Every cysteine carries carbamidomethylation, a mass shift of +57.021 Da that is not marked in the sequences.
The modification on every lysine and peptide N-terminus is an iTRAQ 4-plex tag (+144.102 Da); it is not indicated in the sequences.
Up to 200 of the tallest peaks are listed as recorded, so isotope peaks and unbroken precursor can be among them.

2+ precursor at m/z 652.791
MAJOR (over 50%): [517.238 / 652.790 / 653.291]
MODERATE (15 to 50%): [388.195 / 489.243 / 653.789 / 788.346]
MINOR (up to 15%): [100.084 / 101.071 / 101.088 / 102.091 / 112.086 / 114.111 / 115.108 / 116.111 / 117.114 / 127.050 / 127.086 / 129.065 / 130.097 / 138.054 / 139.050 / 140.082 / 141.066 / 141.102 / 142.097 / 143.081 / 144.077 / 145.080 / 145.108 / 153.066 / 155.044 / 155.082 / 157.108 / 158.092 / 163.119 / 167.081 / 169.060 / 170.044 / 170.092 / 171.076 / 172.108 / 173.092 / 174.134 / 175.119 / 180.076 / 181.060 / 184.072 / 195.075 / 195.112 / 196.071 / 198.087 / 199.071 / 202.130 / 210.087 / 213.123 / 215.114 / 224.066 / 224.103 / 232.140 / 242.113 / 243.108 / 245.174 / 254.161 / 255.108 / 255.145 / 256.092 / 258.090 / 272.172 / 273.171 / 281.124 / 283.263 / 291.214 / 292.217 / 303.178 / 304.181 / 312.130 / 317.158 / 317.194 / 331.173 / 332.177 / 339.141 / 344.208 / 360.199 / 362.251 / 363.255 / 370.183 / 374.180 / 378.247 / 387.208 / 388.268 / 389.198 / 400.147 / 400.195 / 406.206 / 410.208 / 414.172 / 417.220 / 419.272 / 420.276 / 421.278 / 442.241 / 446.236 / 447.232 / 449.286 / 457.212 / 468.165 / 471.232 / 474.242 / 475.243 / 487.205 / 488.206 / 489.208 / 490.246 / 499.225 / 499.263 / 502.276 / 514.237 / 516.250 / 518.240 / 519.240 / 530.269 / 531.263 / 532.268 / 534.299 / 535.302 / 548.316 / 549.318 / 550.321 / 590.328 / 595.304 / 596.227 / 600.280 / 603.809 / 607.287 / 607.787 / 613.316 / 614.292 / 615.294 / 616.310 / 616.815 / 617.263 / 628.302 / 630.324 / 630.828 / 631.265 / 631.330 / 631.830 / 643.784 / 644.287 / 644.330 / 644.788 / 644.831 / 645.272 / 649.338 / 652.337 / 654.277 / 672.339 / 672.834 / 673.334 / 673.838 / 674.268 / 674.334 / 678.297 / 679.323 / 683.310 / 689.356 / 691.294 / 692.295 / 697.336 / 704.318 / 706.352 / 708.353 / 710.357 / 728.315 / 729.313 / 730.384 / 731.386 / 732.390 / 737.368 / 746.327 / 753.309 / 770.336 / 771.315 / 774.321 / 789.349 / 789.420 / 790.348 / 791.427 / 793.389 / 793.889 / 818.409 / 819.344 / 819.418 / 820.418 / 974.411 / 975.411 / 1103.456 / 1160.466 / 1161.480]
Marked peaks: internal GA-CO at 101.071, immonium R-NH3 at 112.086, reporter ion at 114.111, reporter ion at 115.108, reporter ion at 116.111, reporter ion at 117.114, internal GA at 129.065, whole tag at 145.108, y1-H2O at 157.108, y1-NH3 at 158.092, a1 at 174.134, y1 at 175.119, b1 at 202.130, y2-NH3 at 215.114, y2 at 232.140, internal GGGA at 243.108, internal PC at 258.090, y3 at 303.178, y3+i at 304.181, b2 at 331.173, b2+i at 332.177, y4 at 360.199, b3-H2O at 370.183, b3 at 388.195, b3+i at 389.198, y5-NH3 at 400.195, y5 at 417.220, y6-NH3 at 457.212, y6 at 474.242, y6+i at 475.243, a4 at 489.243, a4+i at 490.246, b4-H2O at 499.225, y7-NH3 at 514.237, b4 at 517.238, b4+i at 518.240, b4+2i at 519.240, y7 at 531.263, y7+i at 532.268, b5 at 614.292, b5+i at 615.294, prec-H2O^2 at 643.784, prec-H2O^2+i at 644.287, prec-H2O^2+2i at 644.788, prec^2 at 652.790, prec^2+i at 653.291, prec^2+2i at 653.789, y8-NH3 at 674.268, y8 at 691.294, y8+i at 692.295, a6 at 746.327, y9-NH3 at 771.315, b6 at 774.321, y9 at 788.346, y9+i at 789.349, y9+2i at 790.348, y11 at 974.411, y11+i at 975.411, y12 at 1103.456
Top hit: GEGEPCGGGGAGR (99%)
Share of listed intensity explained: 70%; Protein match: Insulin-like growth factor-binding protein 7 (IGFBP7, Q16270); Species: Homo sapiens; Order taken from the database: none

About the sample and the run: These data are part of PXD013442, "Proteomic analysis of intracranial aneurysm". The sample analysed here came from Homo sapiens. The sample: material: brain vessel tissue; groups in itraq mix: control and three intracranial aneurysm subgroups (pooled). The proteins underwent trypsin digestion. The instrument in this experiment was LTQ Orbitrap; ions were fragmented by HCD.